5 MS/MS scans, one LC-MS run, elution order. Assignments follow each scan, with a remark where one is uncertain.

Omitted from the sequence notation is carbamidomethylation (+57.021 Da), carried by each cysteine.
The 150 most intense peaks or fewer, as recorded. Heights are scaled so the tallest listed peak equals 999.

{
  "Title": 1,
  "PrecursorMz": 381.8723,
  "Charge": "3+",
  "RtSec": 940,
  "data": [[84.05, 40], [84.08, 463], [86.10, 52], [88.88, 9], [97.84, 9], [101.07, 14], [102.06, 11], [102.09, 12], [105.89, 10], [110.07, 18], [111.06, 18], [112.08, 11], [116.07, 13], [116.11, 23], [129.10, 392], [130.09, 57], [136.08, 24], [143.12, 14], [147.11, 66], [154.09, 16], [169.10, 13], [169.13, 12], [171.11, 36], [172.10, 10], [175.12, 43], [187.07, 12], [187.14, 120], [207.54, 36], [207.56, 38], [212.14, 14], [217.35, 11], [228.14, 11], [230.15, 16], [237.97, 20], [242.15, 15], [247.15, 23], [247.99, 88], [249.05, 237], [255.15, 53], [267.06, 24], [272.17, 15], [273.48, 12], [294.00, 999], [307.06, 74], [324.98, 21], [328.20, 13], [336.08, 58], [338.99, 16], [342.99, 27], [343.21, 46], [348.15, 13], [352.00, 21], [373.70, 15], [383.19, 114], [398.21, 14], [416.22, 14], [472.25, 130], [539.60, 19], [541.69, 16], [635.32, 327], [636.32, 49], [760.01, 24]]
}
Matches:
* SHRKYEAPR (moderate)
Observed mass: 1142.595 Da
Interpreted peaks:
mz,ion
175.12,y1
272.17,y2
343.21,y3
472.25,y4
635.32,y5
255.15,y2-NH3
373.70,y6-NH3++
84.05,imm(E-H2O)
84.08,imm(K-NH3)
102.06,imm(E)
110.07,imm(H)
136.08,imm(Y)
636.32,y5 M+1

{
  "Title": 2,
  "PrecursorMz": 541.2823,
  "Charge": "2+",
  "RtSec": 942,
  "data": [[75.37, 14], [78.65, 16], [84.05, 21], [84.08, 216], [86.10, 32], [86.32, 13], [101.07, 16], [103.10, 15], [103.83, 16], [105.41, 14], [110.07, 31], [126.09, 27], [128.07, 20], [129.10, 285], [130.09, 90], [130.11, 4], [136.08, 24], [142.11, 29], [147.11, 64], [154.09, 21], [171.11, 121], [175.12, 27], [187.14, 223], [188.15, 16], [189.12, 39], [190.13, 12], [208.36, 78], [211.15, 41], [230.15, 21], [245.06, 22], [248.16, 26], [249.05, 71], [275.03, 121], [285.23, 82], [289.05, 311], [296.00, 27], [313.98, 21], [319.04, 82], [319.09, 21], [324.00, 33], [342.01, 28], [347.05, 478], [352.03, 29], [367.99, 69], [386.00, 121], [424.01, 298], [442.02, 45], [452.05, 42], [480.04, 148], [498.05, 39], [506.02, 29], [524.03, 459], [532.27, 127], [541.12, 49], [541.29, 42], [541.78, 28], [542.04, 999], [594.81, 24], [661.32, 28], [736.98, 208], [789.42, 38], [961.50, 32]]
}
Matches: unidentified
Observed mass: 1080.550 Da

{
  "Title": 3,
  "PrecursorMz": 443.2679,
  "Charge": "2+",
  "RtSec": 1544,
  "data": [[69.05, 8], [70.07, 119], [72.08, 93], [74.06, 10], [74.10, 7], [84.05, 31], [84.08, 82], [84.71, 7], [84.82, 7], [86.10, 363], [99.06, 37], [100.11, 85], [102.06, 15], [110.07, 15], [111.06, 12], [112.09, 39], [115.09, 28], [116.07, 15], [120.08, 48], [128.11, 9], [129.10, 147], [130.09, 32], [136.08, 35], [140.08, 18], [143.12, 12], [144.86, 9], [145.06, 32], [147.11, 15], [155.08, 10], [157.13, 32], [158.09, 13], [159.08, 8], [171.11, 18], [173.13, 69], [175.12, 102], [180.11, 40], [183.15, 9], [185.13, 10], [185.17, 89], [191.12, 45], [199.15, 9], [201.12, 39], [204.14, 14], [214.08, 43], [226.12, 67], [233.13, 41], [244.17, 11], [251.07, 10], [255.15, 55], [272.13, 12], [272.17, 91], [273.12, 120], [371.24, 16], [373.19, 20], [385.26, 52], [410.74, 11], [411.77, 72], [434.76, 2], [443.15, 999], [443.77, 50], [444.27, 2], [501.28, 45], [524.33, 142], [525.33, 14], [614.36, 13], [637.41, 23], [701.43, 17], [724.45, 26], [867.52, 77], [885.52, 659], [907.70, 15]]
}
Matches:
* GSSIRIPR (moderate)
Observed mass: 884.521 Da
Interpreted peaks:
mz,ion
175.12,y1
272.17,y2
385.26,y3
371.24,y6++
145.06,b2
501.28,b5
614.36,b6
158.09,y1-NH3
255.15,y2-NH3
524.33,y4-NH3
637.41,y5-NH3
724.45,y6-NH3
214.08,b3-H2O
885.52,prec
70.07,imm(P)
86.10,imm(L/I)
112.09,imm(R-NH3)
525.33,y4-NH3 M+1

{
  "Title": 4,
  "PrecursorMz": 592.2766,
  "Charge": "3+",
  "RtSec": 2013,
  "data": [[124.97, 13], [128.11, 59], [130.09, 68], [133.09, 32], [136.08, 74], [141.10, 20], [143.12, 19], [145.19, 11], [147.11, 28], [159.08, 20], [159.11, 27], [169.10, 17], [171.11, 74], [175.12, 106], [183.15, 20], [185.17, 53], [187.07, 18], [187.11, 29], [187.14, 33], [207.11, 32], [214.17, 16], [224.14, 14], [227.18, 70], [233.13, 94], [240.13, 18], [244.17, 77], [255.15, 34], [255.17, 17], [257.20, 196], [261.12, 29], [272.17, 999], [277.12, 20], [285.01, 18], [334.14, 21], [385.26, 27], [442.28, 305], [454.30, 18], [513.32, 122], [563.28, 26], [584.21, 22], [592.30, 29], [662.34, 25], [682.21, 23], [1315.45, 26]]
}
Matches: unknown
Observed mass: 1773.808 Da

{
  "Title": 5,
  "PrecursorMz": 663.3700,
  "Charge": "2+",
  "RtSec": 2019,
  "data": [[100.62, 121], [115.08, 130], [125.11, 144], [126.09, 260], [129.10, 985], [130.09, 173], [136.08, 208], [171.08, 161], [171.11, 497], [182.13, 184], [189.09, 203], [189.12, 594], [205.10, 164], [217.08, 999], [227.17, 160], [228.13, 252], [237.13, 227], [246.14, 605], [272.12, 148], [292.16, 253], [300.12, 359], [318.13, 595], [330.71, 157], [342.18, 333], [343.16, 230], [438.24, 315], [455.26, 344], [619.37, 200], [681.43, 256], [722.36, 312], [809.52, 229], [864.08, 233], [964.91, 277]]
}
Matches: no reliable match
Observed mass: 1324.725 Da

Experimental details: The sample analysed here came from Saccharomyces cerevisiae. The study characterizes NRS1 (YLR053c), a nitrogen-regulated microprotein that activates G1/S transcription in budding yeast. Anti-MYC immunoprecipitation followed by mass spectrometry compared an endogenously tagged Nrs1-13MYC strain with an untagged control strain to identify Nrs1 interaction partners. Sample details: strain: S288C (BY4741); material: cells; extract: anti-MYC immunoprecipitate. Protease: trypsin. Spectrometer: Q Exactive HF.